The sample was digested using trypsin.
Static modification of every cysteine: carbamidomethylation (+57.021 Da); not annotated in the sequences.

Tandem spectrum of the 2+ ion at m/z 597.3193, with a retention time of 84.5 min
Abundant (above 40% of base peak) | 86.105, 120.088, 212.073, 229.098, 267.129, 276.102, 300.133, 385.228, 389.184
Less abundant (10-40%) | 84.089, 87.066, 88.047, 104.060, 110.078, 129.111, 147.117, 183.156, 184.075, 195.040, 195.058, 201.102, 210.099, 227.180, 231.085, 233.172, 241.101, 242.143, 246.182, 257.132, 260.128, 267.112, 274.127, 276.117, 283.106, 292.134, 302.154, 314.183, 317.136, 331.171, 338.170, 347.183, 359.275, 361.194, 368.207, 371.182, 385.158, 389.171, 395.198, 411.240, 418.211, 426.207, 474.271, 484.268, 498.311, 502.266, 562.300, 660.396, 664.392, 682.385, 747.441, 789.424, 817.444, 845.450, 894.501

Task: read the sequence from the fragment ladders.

The neutral mass is 1192.624 Da for the 2+ precursor at m/z 597.3193.

y ions: C-terminus first, starting mass water plus a proton (19.018):
y1 147.117: +128.099 = K
y2 246.182: +99.065 = V
y3 359.275: +113.093 = L/I
y(n) 747.441: +388.166 = a gap (residues unknown)
y(n) 894.501: +147.060 = F
Spacing between the final y ion and MH+: 299.13 = a gap (residues unknown)

b ladder from the N-terminus, baseline proton = 1.007:
b2 229.098: +228.091 = a gap that could be M + P, or N + N
b3 300.133: +71.035 = A

These steps get as far as <gap 228.091>AF<gap 388.166>LVK, leaving the gaps open. Mass does not tell L from I, so L stands for either.

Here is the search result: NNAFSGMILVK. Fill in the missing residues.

- NN: calculated 228.086, observed 228.091
- SGMI: calculated 388.178, observed 388.166
Whole peptide: calculated 1192.627 Da, measured 1192.624.

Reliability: 99%
Marked peaks: 147.117: y1; 201.102: a2; 212.073: b2-NH3; 229.098: b2; 246.182: y2; 276.102: internal SGM; 283.106: b3-NH3; 292.134: internal FSG; 300.133: b3; 302.154: internal GMI; 359.275: y3; 389.184: internal SGMI; 474.271: y9-H2O^2; 660.396: y6; 747.441: y7; 894.501: y8